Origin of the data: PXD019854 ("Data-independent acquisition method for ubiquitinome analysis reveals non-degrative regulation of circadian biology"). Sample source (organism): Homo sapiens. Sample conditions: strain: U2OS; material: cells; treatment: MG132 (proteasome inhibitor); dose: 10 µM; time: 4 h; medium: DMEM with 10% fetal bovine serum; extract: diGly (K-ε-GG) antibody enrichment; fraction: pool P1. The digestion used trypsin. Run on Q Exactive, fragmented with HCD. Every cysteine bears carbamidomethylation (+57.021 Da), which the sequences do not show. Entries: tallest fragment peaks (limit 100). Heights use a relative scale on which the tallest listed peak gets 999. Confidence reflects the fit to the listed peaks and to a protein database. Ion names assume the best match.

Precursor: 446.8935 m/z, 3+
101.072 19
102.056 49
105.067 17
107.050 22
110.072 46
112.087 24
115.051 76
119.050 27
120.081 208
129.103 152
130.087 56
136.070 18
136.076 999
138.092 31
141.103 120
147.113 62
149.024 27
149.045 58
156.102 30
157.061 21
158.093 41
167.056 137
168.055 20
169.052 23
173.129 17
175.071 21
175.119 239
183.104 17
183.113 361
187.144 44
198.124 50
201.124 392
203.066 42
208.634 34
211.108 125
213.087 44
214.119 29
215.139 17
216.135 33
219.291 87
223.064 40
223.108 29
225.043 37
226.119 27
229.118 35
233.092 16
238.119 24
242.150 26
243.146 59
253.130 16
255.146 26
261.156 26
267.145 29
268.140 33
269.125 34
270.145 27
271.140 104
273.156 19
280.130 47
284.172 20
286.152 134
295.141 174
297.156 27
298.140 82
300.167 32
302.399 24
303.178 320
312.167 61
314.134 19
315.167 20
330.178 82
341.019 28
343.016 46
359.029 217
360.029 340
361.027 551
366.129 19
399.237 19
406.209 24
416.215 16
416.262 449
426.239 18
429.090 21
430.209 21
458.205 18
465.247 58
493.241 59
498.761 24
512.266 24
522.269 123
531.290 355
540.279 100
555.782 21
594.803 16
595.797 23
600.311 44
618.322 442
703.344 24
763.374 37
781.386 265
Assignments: 175.12: y1 +R; 303.18: y2 +Q; 416.26: y3 +I; 208.63: y3^2; 531.29: y4 +D; 618.32: y5 +S; 781.39: y6 +Y; 512.27: y7^2 +K(gg); 555.78: y8^2 +S; 229.12: b2 +EV; 158.09: y1-NH3; 286.15: y2-NH3; 399.24: y3-NH3; 600.31: y5-H2O; 763.37: y6-H2O; 211.11: b2-H2O; 298.14: b3-H2O; 540.28: b4-H2O; 703.34: b5-H2O; 102.06: a1; 201.12: a2; 175.07: int(SD-CO); 203.07: int(SD); 242.15: int(IQ); 312.17: int(SK(gg)-H2O); 330.18: int(SK(gg)); 366.13: int(YSD); 406.21: int(K(gg)Y); 493.24: int(SK(gg)Y); 101.07: imm Q; 112.09: imm R-NH3; 136.08: imm Y
Best candidate: EVSK(gg)YSDIQR
Certainty: confident
Mods: a diglycine remnant of ubiquitin on K4
Chemical formula: C56H91N17O21
Calculated monoisotopic mass: 1337.6575 Da
Error: +0.8 ppm
Source protein: Platelet-derived growth factor receptor alpha (PDGFRA, P16234)
Species: Homo sapiens
Measured neutral mass: 1337.659 Da
Order not fixed by the main ion series: E1-V2